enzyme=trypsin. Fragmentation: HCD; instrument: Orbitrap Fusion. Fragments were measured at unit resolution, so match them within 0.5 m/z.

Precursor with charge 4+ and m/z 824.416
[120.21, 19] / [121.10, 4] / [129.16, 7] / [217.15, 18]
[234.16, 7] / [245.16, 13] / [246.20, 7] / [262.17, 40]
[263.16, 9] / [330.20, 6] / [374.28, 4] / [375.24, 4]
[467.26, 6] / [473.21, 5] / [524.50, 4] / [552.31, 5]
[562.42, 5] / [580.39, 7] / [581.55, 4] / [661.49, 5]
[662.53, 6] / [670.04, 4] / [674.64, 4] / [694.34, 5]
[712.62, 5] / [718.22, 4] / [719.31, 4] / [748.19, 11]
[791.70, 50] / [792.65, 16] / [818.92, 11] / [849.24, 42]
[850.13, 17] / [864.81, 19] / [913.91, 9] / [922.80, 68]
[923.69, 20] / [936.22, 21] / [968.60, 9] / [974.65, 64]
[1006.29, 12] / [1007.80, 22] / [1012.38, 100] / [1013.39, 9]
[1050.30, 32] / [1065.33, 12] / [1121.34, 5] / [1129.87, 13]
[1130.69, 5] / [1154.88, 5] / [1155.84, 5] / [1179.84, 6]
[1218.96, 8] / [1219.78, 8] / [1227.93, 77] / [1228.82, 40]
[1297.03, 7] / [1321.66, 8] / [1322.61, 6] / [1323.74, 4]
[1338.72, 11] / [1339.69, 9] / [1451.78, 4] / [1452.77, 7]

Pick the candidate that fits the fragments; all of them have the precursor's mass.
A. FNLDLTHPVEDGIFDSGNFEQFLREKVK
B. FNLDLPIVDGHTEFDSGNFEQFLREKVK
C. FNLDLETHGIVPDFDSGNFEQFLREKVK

Select A (FNLDLTHPVEDGIFDSGNFEQFLREKVK).

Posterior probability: 99%
Assignments: immonium F (120.21), y1-H2O (129.16), a2 (234.16), b2-NH3 (245.16), b2 (262.17), y5++ (330.20), y3 (374.28), b4-NH3 (473.21), y8++ (524.50), y10++ (662.53), b12++ (670.04), y11++ (719.31), y12++ (748.19), y13++ (791.70), y21+++ (818.92), y14++ (849.24), y22+++ (864.81), y15-H2O++ or y15-NH3++ (913.91), y15++ (922.80), y24+++ (936.22), b25+++ or y25+++ (974.65), y17++ (1007.80), b27+++ or y27+++ (1050.30), y18++ (1065.33), y19++ (1129.87), y21++ (1227.93), b12-NH3 (1321.66), b12-NH3 M+1 (1322.61), b12 (1338.72), b12 M+1 (1339.69), b13 (1451.78)